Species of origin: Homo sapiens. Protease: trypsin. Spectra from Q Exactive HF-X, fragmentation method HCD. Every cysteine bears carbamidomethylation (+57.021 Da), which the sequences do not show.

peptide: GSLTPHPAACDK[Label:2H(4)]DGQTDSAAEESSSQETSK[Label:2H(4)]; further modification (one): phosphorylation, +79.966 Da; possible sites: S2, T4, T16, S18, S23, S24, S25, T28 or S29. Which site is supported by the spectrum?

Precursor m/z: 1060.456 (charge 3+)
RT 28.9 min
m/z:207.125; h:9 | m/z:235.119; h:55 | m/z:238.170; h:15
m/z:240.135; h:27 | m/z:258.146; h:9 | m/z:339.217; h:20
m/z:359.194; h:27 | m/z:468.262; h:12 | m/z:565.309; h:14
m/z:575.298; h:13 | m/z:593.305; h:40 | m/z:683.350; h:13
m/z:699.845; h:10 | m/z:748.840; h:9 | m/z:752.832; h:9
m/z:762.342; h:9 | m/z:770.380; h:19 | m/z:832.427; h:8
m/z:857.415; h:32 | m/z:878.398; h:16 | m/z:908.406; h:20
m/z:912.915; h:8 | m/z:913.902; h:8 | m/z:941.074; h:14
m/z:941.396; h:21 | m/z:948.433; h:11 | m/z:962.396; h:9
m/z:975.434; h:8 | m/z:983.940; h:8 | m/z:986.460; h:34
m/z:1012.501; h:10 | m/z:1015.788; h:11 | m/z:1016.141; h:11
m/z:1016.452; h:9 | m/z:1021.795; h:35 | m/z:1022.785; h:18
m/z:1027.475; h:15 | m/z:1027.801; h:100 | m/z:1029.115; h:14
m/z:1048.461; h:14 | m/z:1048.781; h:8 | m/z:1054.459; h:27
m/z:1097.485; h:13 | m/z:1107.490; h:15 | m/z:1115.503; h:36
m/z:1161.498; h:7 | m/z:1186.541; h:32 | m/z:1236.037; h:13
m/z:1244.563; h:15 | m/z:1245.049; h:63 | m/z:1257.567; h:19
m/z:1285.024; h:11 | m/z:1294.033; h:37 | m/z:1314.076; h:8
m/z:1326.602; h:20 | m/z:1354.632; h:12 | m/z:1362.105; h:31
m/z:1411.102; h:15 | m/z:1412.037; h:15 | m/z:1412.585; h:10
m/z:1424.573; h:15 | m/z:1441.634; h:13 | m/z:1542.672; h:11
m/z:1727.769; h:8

The modification is assigned to S18: GSLTPHPAACDK[Label:2H(4)]DGQTDS[Phospho]AAEESSSQETSK[Label:2H(4)]. A fit to b_17++ at 878.398 and y_13 at 1424.573 is obtained with S18 and not with T16. The signal assigned to y_9 at 986.460, y_10 at 1115.503 and y_11 at 1186.541 is compatible with S18 and not with S23. When tested against y_9 at 986.460, y_10 at 1115.503 and y_11 at 1186.541, the placement at S18 holds and the placement at S24 does not.

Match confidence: 0.99
Fragment ions:
y_2: 238.170
y_3: 339.217
y_4: 468.262
y_6: 683.350
y_7: 770.380
y_8: 857.415
y_9: 986.460
y_10: 1115.503
y_11: 1186.541
y_12: 1257.567
y_13: 1424.573
y_24++: 1294.033
y_26++: 1411.102
b_3: 258.146
b_4: 359.194
b_6: 593.305
b_9: 832.427
b_11: 1107.490
b_13: 1354.632
b_17++: 878.398
y_10-H2O: 1097.485
y_13-H3PO4: 1326.602
y_14-H3PO4: 1441.634
y_15-H3PO4: 1542.672
y_17-H3PO4: 1727.769
y_24-H3PO4++: 1245.049
y_24-H2O++: 1285.024
y_26-H3PO4++: 1362.105
b_3-H2O: 240.135
b_6-H2O: 575.298
b_18-H3PO4++: 912.915
b_19-H3PO4++: 948.433
b_20-H3PO4++: 983.940
b_21-H3PO4++: 1048.461
b_27-NH3++: 1412.585
a_6: 565.309
precursor-H3PO4+++: 1027.801
precursor-H2O+++: 1054.459
int PH-CO: 207.125
int PH: 235.119